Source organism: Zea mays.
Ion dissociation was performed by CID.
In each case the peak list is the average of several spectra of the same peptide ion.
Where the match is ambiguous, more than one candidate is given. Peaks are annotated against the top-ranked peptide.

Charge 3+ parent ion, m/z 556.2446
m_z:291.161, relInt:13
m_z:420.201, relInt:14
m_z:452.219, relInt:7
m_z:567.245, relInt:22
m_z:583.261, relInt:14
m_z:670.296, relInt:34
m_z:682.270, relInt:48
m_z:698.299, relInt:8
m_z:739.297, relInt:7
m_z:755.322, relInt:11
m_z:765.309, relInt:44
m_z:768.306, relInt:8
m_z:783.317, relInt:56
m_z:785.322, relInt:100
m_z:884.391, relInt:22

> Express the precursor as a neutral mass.
The expression (m/z − 1.00728) × 3 evaluates to 1665.712 Da.

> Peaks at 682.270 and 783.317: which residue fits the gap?
Here the gap is 101.047, a match for threonine (T) with its residue mass of 101.048.

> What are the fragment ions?
291.161 (y(3)+ +SGK), 420.201 (y(4)+ +E), 583.261 (y(5)+ +Y), 670.296 (y(6)+ +S), 785.322 (y(7)+ +D), 884.391 (y(8)+ +V), 452.219 (b(5)+), 567.245 (b(6)+ +D), 682.270 (b(7)+ +D), 783.317 (b(8)+ +T), 755.322 (a(8)+)

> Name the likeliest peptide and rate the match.
HLGGSDDTVDSYESGK
Match confidence: very strong

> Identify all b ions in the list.
b5, b6, b7 and b8.

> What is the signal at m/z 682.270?
m/z 682.270 corresponds to b(7)+, i.e. the first 7 residues (HLGGSDD), charge 1+.

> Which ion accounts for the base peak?
The m/z 785.322 peak is y(7)+, meaning the last 7 residues (DSYESGK), charge 1+.